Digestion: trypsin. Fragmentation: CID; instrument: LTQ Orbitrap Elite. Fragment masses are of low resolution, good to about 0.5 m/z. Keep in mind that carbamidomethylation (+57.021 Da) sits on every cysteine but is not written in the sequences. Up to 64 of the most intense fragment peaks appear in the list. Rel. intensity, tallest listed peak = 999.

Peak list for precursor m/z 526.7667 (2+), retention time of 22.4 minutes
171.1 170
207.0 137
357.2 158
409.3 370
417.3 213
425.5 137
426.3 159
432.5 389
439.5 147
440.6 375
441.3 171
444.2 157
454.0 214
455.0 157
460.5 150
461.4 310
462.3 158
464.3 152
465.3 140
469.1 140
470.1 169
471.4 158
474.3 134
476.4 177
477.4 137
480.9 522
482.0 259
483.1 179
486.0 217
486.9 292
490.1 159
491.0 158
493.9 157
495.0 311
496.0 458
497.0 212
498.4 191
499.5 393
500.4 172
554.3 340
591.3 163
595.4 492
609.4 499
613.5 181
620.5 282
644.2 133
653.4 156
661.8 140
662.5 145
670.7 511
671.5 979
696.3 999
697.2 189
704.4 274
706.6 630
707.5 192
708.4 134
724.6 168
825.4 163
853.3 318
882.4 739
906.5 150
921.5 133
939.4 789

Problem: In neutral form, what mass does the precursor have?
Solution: 1051.519 Da; that is (m/z − 1.00728) times 2.

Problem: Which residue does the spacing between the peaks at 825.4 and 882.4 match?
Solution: The step is 57.0; glycine (G) has residue mass 57.0 and matches it.

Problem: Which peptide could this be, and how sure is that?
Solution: LGGETADYVK 99%

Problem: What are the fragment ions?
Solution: b2 171.1, b4 357.2, y3 409.3, y5 595.4, b7 644.2, y6 696.3, y6 iso1 697.2, y7 825.4, y8 882.4, b9 906.5, y9-H2O 921.5, y9 939.4

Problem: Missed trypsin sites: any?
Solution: Missed sites: 0.

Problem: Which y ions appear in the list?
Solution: y3, y5, y6, y7, y8 and y9.